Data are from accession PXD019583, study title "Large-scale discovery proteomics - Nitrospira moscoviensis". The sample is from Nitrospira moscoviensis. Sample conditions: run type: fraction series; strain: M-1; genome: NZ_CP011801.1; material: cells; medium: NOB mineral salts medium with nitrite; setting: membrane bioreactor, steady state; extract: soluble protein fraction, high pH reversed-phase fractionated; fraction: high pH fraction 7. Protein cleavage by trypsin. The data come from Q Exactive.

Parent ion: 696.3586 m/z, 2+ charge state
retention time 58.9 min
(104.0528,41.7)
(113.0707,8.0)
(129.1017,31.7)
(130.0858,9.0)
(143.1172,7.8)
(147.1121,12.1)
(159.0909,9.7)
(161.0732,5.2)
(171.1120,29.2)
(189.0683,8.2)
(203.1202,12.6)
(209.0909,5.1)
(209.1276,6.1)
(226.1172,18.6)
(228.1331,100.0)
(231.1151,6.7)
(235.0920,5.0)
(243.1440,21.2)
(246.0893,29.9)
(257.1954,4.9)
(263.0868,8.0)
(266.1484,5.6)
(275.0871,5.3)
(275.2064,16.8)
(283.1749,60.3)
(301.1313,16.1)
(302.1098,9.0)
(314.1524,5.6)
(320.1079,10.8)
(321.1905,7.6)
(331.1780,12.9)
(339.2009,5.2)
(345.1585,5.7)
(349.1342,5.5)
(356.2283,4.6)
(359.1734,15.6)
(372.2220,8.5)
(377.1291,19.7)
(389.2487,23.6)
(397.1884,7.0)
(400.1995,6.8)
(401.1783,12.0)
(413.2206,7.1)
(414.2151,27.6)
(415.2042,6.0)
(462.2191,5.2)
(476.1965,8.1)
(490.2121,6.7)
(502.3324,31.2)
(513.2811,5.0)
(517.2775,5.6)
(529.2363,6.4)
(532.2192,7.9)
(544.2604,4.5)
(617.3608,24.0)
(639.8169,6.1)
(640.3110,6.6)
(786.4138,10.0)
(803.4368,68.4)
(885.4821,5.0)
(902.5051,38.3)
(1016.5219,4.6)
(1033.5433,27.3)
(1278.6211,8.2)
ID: LGGMMVWDLNKK
Estimated confidence: 0.99
Other possibilities: n/a
PTMs: none; Elemental formula: C62H102N16O16S2; Calculated monoisotopic mass: 1390.7101 Da; Cleavages seen: 11 of 11; Neutral mass: 1390.703 Da; Residues the ladder does not order: none
Fragment annotation: 147.1121 y1; 275.2064 y2; 389.2487 y3; 502.3324 y4; 617.3608 y5; 803.4368 y6; 902.5051 y7; 1033.5433 y8; 517.2775 y8²⁺; 1278.6211 y11; 639.8169 y11²⁺; 171.1120 b2; 228.1331 b3; 359.1734 b4; 490.2121 b5; 129.1017 y1-H2O; 130.0858 y1-NH3; 257.1954 y2-H2O; 372.2220 y3-NH3; 786.4138 y6-NH3; 885.4821 y7-NH3; 1016.5219 y8-NH3; 143.1172 a2; 331.1780 a4; 462.2191 a5; 161.0732 internal GM-CO; 189.0683 internal GM; 203.1202 internal MV-CO; 231.1151 internal MV; 235.0920 internal MM-CO; 243.1440 internal NK; 246.0893 internal GGM; 263.0868 internal MM; 302.1098 internal WD; 320.1079 internal GMM; 356.2283 internal LNK; 377.1291 internal GGMM; 401.1783 internal VWD; 529.2363 internal WDLN; 532.2192 internal MVWD; 104.0528 imm M; 159.0909 imm W